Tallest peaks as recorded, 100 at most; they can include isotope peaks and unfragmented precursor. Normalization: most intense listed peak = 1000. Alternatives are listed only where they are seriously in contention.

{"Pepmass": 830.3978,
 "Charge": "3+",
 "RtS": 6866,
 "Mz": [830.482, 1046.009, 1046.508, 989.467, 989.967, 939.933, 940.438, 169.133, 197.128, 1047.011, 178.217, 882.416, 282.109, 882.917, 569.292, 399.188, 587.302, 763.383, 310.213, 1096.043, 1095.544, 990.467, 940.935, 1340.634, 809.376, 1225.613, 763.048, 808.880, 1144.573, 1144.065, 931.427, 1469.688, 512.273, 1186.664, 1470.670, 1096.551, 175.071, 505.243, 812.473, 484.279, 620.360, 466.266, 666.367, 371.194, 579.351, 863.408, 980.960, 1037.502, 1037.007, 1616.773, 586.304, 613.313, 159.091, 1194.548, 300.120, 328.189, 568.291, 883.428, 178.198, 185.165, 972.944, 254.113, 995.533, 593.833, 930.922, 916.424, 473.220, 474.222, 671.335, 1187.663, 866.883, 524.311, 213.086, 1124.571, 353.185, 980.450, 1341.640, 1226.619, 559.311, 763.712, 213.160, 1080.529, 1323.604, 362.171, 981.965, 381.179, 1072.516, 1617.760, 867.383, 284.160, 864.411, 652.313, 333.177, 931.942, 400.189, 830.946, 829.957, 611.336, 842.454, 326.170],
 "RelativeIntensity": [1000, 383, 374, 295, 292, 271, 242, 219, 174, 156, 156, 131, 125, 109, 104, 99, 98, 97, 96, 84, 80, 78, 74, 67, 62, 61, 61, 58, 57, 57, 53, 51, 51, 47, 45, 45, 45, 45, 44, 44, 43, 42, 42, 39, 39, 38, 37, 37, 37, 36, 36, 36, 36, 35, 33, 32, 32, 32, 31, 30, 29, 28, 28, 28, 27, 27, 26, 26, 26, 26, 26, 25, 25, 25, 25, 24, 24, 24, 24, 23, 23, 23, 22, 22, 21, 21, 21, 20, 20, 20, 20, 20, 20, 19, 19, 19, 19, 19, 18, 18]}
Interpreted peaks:
333.177 → y3 +ADK
995.533 → y8
1124.571 → y9 +E
1225.613 → y10 +T
613.313 → y10 2+
1340.634 → y11 +D
1469.688 → y12 +E
1616.773 → y13 +F
808.880 → y13 2+
882.416 → y14 2+ +F
939.933 → y15 2+ +D
989.467 → y16 2+ +V
1046.009 → y17 2+ +L
1095.544 → y18 2+ +V
1144.065 → y19 2+ +P
763.048 → y19 3+
300.120 → b3 +DSP
399.188 → b4 +V
512.273 → b5 +L
611.336 → b6 +V
1323.604 → y11-NH3
930.922 → y15-H2O 2+
931.427 → y15-NH3 2+
980.450 → y16-H2O 2+
980.960 → y16-NH3 2+
1037.007 → y17-H2O 2+
282.109 → b3-H2O
381.179 → b4-H2O
175.071 → a2
371.194 → a4
484.279 → a5
169.133 → internal-PV-CO
185.165 → internal-VL-CO
197.128 → internal-PV
213.160 → internal-VL
284.160 → internal-SPV
310.213 → internal-PVL
328.189 → internal-LVD
362.171 → internal-VDF
524.311 → internal-PVLVD
400.189 → b4 M+1
763.383 → y19 3+ M+1
763.712 → y19 3+ M+2
809.376 → y13 2+ M+1
882.917 → y14 2+ M+1
940.438 → y15 2+ M+1
940.935 → y15 2+ M+2
989.967 → y16 2+ M+1
990.467 → y16 2+ M+2
1037.502 → y17-H2O 2+ M+1
1046.508 → y17 2+ M+1
1047.011 → y17 2+ M+2
1096.043 → y18 2+ M+1
1096.551 → y18 2+ M+2
1144.573 → y19 2+ M+1
1226.619 → y10 M+1
1341.640 → y11 M+1
Candidate sequences:
* DSPVLVDFFEDTESYRKQADK [confident, 99%]
Modifications: none | Monoisotopic mass: 2488.1758 Da | Error: -1.7 ppm | Matched intensity: 66% | Organism: Macaca mulatta

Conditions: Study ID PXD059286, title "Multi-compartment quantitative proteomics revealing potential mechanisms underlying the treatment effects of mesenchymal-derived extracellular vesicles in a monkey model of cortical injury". This one is from Macaca mulatta. Experimental condition: material: depleted plasma; health: cortical injury of primary motor cortex; time: 14 days after injury (before second infusion). Digest: trypsin. Note that the data were acquired on Orbitrap Fusion Lumos with HCD fragmentation.